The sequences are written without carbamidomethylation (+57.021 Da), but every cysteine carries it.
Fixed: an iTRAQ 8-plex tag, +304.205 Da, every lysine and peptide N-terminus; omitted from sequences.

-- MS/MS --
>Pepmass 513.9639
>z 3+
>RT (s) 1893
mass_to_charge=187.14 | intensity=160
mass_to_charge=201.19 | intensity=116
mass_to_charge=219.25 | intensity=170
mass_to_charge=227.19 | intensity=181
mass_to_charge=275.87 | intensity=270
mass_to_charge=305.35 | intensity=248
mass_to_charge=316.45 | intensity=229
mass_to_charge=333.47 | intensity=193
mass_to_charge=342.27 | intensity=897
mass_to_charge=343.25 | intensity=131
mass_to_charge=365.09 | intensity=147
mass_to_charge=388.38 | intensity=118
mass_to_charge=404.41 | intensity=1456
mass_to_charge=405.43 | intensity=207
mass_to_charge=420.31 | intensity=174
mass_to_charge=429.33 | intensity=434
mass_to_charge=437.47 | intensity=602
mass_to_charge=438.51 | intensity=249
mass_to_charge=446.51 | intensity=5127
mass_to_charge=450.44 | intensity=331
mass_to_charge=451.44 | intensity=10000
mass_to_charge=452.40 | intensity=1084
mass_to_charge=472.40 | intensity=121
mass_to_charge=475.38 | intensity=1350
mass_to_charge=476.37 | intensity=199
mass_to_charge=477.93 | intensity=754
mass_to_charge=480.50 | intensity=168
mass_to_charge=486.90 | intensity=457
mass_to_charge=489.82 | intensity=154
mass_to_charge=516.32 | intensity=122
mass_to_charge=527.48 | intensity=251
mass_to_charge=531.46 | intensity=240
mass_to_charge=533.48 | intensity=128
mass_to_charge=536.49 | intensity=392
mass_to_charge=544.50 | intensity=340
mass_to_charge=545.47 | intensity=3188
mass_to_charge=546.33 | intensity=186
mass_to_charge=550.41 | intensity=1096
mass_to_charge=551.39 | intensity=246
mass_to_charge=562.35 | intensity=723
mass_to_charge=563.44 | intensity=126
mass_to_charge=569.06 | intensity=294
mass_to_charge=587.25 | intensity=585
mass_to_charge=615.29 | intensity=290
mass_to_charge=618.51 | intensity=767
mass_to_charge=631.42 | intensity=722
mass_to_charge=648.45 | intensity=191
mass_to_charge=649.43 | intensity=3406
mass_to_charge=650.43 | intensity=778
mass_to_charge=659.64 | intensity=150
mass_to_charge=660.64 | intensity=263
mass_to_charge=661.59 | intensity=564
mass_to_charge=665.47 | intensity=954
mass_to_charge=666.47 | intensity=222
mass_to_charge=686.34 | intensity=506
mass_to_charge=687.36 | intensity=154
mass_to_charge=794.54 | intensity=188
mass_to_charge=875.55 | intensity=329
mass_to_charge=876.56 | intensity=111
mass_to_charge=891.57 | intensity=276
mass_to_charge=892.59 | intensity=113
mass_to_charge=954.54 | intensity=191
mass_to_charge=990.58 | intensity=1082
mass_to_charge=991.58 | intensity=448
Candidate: VASSPEDVK
How sure: 99%
Elemental formula: C53[13C]14H114N16[15N]2O22; Calculated mass: 1538.8765 Da; Explained intensity: 78%; From protein: Small ribosomal subunit protein mS27 (Mrps27, D4A3E8); Protein positions: 266-274; Neutral mass: 1538.870 Da; Order not fixed by the main ion series: none
Marked peaks:
275.87 y2++
404.41 b1
405.43 b1 M+1
429.33 b6-H2O++
446.51 y5++
451.44 y1
452.40 y1 M+1
475.38 b2
476.37 b2 M+1
486.90 b7-H2O++
536.49 b8-H2O++
545.47 b8++
550.41 y2
551.39 y2 M+1
562.35 b3
563.44 b3 M+1
569.06 y8++
631.42 b4-H2O
649.43 b4
650.43 b4 M+1
665.47 y3
666.47 y3 M+1
794.54 y4
875.55 b6
876.56 b6 M+1
891.57 y5
892.59 y5 M+1
990.58 b7
991.58 b7 M+1

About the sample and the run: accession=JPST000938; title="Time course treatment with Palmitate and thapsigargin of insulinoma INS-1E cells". Source organism: Rattus rattus. Experimental condition: material: INS-1E insulinoma cells; strain: INS-1E. The sample was digested using trypsin. The mass spectrometer used was LTQ Orbitrap Velos, with CID as the fragmentation method. Fragment tolerance: 0.5 m/z.